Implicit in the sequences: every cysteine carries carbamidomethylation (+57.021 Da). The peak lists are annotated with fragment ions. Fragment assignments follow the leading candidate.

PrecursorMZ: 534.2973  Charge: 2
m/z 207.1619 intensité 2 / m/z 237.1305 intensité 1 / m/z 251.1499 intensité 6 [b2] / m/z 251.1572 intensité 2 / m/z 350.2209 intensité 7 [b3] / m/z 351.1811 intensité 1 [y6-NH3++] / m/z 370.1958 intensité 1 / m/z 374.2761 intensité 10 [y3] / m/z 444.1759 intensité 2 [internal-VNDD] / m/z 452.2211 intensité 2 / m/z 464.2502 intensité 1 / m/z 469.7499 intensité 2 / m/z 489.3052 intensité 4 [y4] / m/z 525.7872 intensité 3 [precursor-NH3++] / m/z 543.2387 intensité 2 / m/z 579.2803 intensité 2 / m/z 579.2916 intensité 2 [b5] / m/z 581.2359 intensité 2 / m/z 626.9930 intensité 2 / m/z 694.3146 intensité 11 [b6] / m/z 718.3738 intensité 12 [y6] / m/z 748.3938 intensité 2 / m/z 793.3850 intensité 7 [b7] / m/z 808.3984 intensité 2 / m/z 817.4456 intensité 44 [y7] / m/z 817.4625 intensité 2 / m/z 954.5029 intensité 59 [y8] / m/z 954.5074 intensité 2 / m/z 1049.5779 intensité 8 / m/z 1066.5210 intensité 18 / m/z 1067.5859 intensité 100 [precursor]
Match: IHVNDDVKK
Confidence in the match: confident, 99%
Modifications: none; Molecular formula: C46H78N14O15; Matched intensity: 83%; Bonds covered: 6 of 8; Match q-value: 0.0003; Order not fixed by the main ion series: N4-D5

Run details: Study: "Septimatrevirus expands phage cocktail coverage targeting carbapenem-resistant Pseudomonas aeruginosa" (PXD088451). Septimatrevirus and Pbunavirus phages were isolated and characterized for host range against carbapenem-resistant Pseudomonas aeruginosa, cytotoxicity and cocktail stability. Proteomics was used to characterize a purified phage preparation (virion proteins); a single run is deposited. The proteins underwent trypsin digestion. The data come from timsTOF HT.